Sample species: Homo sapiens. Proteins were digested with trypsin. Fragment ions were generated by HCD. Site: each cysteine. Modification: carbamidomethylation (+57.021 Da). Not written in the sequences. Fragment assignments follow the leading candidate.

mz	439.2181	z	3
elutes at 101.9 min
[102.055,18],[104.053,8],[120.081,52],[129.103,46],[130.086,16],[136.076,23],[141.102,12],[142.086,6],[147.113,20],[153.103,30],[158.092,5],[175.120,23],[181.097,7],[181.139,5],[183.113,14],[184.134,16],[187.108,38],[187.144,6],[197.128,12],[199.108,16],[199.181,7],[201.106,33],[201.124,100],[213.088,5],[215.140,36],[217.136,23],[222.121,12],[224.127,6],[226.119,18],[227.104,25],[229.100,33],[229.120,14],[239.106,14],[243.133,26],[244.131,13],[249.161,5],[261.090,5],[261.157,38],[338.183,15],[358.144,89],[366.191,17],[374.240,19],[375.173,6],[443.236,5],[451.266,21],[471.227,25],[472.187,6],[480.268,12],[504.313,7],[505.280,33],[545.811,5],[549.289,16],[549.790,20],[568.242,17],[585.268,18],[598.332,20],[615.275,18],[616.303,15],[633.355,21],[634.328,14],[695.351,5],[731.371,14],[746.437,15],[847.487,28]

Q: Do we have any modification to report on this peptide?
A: No, nothing to report.

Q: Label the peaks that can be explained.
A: imm(E) (102.055), imm(M) (104.053), y1-H2O (129.103), y1-NH3 (130.086), y1 (147.113), a2 (201.106), b2 (229.100), y2-NH3 (244.131), y2 (261.157), b3 (358.144), y6^2+ (366.191), y3 (374.240), a4 (443.236), b4 (471.227), int(NPEM) (472.187), y4 (505.280), b5-NH3 (568.242), b5 (585.268), y5 (634.328), y6 (731.371)

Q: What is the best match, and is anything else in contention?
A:
1. PMEINPEMLNK: 99%

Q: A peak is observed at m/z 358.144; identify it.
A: That's b3 at m/z 358.144, in other words the first 3 residues (PME), charge 1+.

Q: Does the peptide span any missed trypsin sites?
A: Zero missed sites.

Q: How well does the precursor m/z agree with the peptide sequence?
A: The calculated m/z comes out at 439.2177, for an error of +1.0 ppm.

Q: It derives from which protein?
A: Ubiquitin carboxyl-terminal hydrolase isozyme L1 (UCHL1, P09936), residues 5 to 15.